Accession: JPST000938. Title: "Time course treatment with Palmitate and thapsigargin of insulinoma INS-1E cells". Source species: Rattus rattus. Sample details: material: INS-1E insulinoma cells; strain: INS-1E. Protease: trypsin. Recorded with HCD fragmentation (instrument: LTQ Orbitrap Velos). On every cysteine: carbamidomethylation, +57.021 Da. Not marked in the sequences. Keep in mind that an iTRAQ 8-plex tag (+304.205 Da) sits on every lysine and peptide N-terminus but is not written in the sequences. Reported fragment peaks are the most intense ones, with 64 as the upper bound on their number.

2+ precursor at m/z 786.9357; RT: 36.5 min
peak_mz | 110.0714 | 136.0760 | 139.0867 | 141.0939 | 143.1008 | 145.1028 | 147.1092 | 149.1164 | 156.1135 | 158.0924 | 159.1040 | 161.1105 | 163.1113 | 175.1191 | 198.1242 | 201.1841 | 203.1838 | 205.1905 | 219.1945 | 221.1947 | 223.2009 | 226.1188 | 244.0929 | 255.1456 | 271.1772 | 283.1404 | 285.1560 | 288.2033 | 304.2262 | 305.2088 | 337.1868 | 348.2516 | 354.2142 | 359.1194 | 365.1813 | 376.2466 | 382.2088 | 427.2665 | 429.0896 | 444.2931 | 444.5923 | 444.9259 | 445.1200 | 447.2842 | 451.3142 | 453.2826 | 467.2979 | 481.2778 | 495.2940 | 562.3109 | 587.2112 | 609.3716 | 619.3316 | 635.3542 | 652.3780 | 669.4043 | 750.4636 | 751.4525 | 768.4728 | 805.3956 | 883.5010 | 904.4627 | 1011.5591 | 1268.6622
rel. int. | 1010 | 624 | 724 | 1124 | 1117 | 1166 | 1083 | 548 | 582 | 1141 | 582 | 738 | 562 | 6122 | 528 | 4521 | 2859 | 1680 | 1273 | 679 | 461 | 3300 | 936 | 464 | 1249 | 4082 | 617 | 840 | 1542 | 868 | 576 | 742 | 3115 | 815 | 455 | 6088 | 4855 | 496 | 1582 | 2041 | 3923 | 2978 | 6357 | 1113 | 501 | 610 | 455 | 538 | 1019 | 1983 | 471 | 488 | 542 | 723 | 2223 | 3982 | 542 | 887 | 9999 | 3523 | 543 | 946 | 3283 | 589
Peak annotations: 768.4728 is y7, 175.1191 is y1, 376.2466 is b1, 382.2088 is int. VPQG, 283.1404 is int. PQG, 669.4043 is y6, 805.3956 is b6, 226.1188 is int. PQ, 1011.5591 is y10, 652.3780 is y6-NH3, 444.2931 is y4, 562.3109 is b3, 271.1772 is y2-NH3, 158.0924 is y1-NH3, 447.2842 is b2, 495.2940 is int. PQGVI, 904.4627 is b7, 244.0929 is int. AN[+0.9840]G, 751.4525 is y7-NH3, 305.2088 is cleaved tag, 288.2033 is y2, 359.1194 is int. N[+0.9840]GAD, 348.2516 is a1, 285.1560 is int. QGV, 883.5010 is y8, 619.3316 is b4, 198.1242 is int. PQ-CO, 427.2665 is y4-NH3
Putative peptide: AAN[+0.9840]GADVPQGVIR
Chance of being right: 99%
Also possible: -
Mods: deamidation on N3; Formula: C60[13C]7H113N20[15N]O22; Matched intensity: 58%; Bonds covered: 10 of 12; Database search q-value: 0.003; Source protein: Rho GTPase-activating protein 18 (Arhgap18, A6JPF6); Observed mass: 1571.857 Da; Order not shown by the fragments: P8-Q9, G10-V11